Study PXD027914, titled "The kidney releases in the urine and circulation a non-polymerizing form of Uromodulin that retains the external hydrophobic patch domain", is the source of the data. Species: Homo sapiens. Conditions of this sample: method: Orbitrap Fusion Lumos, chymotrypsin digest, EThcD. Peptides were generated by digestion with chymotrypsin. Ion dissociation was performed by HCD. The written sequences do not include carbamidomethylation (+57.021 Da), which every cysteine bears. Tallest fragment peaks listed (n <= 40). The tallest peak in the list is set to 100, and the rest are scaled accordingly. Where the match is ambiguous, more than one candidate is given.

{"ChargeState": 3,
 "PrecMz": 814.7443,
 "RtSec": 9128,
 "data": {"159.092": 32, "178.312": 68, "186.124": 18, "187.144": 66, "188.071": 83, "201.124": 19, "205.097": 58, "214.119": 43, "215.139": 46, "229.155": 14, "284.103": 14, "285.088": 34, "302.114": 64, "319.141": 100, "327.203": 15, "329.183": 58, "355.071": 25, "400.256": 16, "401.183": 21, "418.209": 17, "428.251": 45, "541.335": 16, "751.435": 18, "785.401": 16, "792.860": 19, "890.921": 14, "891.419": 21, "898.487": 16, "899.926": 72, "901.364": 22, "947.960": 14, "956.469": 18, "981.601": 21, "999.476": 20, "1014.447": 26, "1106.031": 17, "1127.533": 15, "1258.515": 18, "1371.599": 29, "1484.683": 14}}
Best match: TLNVLEDLGDGQKANDDIIVNW, almost certain
Modifications: none
Formula: C106H168N28O38
Monoisotopic mass: 2441.2074 Da
Precursor error: +1.5 ppm
Intensity explained: 65%
Cleavages seen: 11 of 21
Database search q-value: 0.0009
Organism: Homo sapiens
Precursor neutral mass: 2441.211 Da
Order taken from the database: T1-L2, E6-D7, G9-D17
Fragment ions: 319.141 is y2, 899.926 is b17 2+, 187.144 is a2, 302.114 is y2-NH3, 329.183 is b3, 205.097 is y1, 215.139 is b2, 428.251 is b4, 214.119 is internal NV, 159.092 is immonium W, 401.183 is y3-NH3, 891.419 is b17-NH3 2+, 999.476 is y18-NH3 2+, 186.124 is internal NV-CO, 956.469 is b18 2+, 418.209 is y3, 1106.031 is y20-NH3 2+, 898.487 is b8, 785.401 is b7, 541.335 is b5, 400.256 is a4, 327.203 is internal LNV, 947.960 is b18-NH3 2+, 890.921 is b17-H2O 2+